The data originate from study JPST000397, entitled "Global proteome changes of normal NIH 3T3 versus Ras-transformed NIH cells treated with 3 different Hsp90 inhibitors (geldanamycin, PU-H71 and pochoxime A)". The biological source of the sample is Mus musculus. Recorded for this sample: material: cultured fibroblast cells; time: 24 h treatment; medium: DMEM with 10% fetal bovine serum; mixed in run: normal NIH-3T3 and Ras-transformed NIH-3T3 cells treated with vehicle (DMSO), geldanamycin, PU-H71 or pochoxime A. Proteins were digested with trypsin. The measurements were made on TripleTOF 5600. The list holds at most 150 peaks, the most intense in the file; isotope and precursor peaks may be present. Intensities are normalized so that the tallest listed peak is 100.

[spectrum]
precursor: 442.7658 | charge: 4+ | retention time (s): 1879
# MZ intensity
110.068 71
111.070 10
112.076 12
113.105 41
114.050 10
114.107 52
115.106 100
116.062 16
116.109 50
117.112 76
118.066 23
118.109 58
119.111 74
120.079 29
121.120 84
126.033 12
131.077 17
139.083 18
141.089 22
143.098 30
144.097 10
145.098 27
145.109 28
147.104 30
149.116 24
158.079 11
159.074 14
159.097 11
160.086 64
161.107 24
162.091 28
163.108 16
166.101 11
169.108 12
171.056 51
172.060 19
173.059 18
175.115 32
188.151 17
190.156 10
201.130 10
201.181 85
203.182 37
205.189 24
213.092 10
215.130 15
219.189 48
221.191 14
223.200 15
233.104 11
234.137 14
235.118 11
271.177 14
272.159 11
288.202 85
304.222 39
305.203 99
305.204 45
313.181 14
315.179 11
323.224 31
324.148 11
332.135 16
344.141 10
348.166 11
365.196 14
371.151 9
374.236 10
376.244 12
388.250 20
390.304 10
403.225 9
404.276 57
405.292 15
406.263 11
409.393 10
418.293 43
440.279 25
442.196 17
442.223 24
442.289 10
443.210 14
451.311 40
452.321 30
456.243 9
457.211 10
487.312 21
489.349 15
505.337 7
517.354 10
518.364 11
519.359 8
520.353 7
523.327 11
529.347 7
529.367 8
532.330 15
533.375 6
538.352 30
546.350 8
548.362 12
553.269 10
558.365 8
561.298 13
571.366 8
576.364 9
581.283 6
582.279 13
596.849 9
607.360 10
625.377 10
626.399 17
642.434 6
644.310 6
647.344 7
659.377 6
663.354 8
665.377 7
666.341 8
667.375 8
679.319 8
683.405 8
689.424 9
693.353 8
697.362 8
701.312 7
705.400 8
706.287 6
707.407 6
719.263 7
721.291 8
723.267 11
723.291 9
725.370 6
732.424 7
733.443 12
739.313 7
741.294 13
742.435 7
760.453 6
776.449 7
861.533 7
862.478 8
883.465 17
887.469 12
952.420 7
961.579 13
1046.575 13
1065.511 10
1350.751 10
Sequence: [iTRAQ8plex]-LSAELDK[iTRAQ8plex]DLR [0.90]
Precursor error: -0.6 ppm | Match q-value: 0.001 | Taxon: Mus musculus | Observed mass: 1767.034 Da | Order not fixed by the main ion series: L5-K7
Fragment annotation: 115.11 (reporter ion), 288.20 (y2), 121.12 (reporter ion), 117.11 (reporter ion), 119.11 (reporter ion), 118.11 (reporter ion), 114.11 (reporter ion), 116.11 (reporter ion), 418.29 (b1), 113.11 (reporter ion), 175.12 (y1), 487.31 (b2-18), 532.33 (y6^2), 271.18 (y2-17), 548.36 (a3), 523.33 (y6-18^2), 390.30 (a1), 1350.75 (y9), 576.36 (b3), 403.23 (y3), 596.85 (y7^2), 558.37 (b3-18), 683.41 (b7^2), 667.38 (y9-17^2), 705.40 (b4), 732.42 (b8-17^2), 505.34 (b2)